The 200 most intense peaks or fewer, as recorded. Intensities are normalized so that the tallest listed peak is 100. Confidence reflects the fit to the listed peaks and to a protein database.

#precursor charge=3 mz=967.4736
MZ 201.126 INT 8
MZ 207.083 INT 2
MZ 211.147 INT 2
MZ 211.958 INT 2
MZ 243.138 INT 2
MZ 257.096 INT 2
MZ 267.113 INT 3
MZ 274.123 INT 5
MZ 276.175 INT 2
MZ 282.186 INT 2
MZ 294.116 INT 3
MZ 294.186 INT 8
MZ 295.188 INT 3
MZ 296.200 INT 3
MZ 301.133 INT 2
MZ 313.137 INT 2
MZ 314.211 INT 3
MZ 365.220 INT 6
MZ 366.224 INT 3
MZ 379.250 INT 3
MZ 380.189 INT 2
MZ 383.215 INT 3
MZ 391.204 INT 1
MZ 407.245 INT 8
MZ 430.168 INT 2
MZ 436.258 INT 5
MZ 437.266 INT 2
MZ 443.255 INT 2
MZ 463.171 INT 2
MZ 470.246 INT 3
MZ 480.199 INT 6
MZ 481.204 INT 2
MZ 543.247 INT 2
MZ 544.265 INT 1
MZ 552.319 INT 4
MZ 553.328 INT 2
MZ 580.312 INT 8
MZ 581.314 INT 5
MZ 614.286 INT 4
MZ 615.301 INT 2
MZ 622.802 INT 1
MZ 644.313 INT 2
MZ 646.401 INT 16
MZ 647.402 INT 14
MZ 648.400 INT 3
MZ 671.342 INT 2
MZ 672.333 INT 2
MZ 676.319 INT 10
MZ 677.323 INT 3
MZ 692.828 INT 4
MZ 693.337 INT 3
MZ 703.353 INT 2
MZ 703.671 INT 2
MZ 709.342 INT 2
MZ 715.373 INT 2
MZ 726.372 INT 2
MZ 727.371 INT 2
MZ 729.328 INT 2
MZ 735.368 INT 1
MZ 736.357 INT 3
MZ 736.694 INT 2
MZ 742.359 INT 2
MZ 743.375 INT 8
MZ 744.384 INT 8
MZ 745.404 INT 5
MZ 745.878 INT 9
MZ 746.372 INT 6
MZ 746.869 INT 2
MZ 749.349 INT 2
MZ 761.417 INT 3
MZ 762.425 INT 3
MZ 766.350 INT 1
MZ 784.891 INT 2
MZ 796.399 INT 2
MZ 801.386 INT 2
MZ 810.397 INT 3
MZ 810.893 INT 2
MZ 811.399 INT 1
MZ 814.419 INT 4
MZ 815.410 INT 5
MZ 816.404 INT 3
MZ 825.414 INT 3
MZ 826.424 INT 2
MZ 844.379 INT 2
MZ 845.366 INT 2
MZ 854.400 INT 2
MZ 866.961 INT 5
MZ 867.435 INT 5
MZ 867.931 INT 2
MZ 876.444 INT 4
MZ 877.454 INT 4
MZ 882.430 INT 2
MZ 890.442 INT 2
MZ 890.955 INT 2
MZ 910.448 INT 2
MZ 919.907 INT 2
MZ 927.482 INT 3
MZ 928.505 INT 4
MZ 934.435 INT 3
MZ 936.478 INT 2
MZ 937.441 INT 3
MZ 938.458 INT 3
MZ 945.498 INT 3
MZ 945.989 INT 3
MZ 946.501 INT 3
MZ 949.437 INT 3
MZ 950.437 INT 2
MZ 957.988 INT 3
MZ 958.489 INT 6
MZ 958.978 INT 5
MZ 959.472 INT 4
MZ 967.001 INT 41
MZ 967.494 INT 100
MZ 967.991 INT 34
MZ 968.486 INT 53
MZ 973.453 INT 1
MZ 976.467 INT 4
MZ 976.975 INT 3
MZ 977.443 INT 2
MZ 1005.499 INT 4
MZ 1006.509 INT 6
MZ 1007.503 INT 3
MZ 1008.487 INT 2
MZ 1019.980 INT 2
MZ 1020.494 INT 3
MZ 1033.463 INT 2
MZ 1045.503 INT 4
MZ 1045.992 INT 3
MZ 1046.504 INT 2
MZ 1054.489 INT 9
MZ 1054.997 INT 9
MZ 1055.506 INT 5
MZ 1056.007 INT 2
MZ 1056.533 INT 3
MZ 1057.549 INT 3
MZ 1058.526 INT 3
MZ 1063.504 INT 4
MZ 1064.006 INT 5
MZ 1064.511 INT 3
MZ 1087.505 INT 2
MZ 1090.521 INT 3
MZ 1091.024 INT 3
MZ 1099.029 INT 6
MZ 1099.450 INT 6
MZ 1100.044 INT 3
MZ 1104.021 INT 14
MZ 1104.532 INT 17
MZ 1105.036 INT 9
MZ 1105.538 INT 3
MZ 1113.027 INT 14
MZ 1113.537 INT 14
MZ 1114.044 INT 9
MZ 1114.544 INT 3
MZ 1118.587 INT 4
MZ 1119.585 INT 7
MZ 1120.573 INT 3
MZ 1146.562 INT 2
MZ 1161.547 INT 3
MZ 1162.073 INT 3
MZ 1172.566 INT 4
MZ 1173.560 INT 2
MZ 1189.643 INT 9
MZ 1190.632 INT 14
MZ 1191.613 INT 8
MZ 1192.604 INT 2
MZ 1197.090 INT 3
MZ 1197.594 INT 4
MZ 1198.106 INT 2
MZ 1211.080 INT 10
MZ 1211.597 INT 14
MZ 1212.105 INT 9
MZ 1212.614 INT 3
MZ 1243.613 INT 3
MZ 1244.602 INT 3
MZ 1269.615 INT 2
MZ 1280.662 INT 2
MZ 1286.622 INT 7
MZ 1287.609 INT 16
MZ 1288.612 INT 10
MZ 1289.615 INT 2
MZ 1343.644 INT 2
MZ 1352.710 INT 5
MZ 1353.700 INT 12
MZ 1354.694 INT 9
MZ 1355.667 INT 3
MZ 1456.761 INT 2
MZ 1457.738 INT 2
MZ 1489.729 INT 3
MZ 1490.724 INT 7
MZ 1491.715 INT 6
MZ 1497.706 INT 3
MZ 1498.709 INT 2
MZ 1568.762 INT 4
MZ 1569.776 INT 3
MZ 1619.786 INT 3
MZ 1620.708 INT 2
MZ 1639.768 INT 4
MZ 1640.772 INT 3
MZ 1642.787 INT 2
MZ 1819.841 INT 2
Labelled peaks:
  207.083 y2
  294.116 y3
  296.200 VPV internal
  407.245 b4
  480.199 y4
  481.204 y4 13C
  622.802 b11^2
  672.333 b12^2
  676.319 y6
  677.323 y6 13C
  890.442 b16^2
  949.437 y9
  950.437 y9 13C
  976.467 b18^2
  976.975 b18^2 13C
  1019.980 b19^2
  1054.489 b20-H2O^2
  1054.997 b20-H2O^2 13C
  1055.506 b20-H2O^2 13C2
  1056.007 b20-H2O^2 13C3
  1058.526 b10
  1063.504 b20^2
  1064.006 b20^2 13C
  1064.511 b20^2 13C2
  1104.021 b21-H2O^2
  1104.532 b21-H2O^2 13C
  1105.036 b21-H2O^2 13C2
  1105.538 b21-H2O^2 13C3
  1113.027 b21^2
  1113.537 b21^2 13C
  1114.044 b21^2 13C2
  1114.544 b21^2 13C3
  1161.547 b22^2
  1211.080 b23^2
  1244.602 b11
  1343.644 b12
  1456.761 b13
  1642.787 b15
Leading candidate: LGVHPLSC[Carbamidomethyl]HGWVLGEHGDSSVPVWSGM 0.99
Share of listed intensity explained: 20%
Species: Homo sapiens
Neutral mass: 2899.399 Da
Stretches of unproven order: L1-H4, P5-G10, G14-E15, G17-D18, G26-M27

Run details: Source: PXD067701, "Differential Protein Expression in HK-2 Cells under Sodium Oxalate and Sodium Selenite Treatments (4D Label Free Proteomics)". The sample derives from Homo sapiens. The sample: strain: HK-2; material: cells. Proteins were cut into peptides with trypsin. Mass spectrometer: Q Exactive. Fragmentation method: HCD.